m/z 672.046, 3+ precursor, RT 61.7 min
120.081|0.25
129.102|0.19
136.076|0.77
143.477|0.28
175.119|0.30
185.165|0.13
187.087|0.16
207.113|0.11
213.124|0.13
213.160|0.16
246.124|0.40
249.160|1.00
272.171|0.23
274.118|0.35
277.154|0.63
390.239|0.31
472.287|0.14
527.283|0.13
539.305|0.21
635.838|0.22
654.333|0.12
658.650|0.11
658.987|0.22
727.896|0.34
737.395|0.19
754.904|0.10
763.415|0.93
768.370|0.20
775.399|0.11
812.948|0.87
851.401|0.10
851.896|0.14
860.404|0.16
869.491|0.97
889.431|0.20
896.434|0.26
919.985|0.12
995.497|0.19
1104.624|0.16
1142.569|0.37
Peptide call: YLLVALAKFVQNDGGLHR
ID confidence: very strong, 99%
Elemental formula: C93H148N26O24
Calculated monoisotopic mass: 2013.1160 Da
Backbone bonds with an ion: 12 of 17
Protein: Condensin complex subunit 1 (dpy-28, Q9U2M1)
Location: 1337-1354
Protein's organism: Caenorhabditis elegans
Order taken from the database: Y1-L2, L6-A7, G14-H17
Fragment matches: 120.081 [Imm-F], 136.076 [Imm-Y], 175.119 [y1], 185.165 [int. LV-CO], 213.160 [int. LV], 249.160 [a2], 277.154 [b2], 390.239 [b3], 539.305 [y5], 635.838 [y11²⁺], 654.333 [y6], 727.896 [y13²⁺], 754.904 [y14-NH3²⁺], 763.415 [y14²⁺], 768.370 [y7], 812.948 [y15²⁺], 869.491 [y16²⁺], 896.434 [y8], 995.497 [y9], 1142.569 [y10]

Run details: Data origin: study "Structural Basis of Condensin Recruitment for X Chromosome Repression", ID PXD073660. The sample analysed here came from Caenorhabditis elegans. Sample conditions: treatment: BS3 cross-linking; dose: 0.5 mM BS3; extract: in-gel trypsin digest of cross-linked bands. Digestion was done with trypsin. Acquired on Orbitrap Ascend.